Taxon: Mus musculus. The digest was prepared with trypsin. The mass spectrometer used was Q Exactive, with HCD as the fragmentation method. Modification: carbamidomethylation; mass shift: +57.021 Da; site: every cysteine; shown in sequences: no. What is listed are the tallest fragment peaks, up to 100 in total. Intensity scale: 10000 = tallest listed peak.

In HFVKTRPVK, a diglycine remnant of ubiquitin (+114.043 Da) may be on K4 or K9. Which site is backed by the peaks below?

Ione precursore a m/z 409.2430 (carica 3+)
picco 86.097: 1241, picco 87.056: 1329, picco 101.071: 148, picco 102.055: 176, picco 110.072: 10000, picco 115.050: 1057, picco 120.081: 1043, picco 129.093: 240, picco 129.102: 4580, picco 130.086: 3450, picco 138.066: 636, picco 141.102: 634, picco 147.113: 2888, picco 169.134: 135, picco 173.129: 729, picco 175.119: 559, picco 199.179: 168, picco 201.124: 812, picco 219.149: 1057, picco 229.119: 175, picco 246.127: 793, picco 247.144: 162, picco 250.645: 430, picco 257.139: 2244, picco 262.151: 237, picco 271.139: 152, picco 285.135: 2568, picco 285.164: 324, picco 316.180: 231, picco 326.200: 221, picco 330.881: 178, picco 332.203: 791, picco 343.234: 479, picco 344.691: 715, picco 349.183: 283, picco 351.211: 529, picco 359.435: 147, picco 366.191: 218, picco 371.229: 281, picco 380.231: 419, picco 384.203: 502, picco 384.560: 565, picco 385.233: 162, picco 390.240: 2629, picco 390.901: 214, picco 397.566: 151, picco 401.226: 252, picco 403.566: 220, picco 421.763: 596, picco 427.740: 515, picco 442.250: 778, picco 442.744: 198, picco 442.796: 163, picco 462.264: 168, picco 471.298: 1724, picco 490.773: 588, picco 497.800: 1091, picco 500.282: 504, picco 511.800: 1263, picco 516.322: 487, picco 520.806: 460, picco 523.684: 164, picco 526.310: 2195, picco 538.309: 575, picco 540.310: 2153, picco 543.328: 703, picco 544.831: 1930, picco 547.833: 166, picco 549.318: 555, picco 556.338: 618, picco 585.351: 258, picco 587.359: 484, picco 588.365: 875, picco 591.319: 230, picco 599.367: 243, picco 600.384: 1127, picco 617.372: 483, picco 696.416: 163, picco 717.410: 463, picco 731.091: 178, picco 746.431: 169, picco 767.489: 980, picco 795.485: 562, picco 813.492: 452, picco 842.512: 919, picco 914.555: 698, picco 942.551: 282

The fragment evidence, y1 at 147.113, b8^2+ at 540.310 and y5 at 600.384, agrees with K4 but not with K9. It is on K4, making the peptide HFVK[GG]TRPVK.

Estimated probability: 0.99
Interpreted peaks: 110.072 [imm H]; 120.081 [imm F]; 129.102 [y1-H2O]; 130.086 [y1-NH3]; 147.113 [y1]; 219.149 [int(FV-CO)]; 247.144 [int(FV)]; 257.139 [a2]; 285.135 [b2]; 343.234 [y3]; 366.191 [b3-H2O]; 384.203 [b3]; 403.566 [precursor-NH3^3+]; 421.763 [y6^2+]; 442.250 [b6^2+]; 471.298 [y7^2+]; 490.773 [b7^2+]; 540.310 [b8^2+]; 544.831 [y8^2+]; 599.367 [int(VK[GG]TR)]; 600.384 [y5]; 842.512 [y6]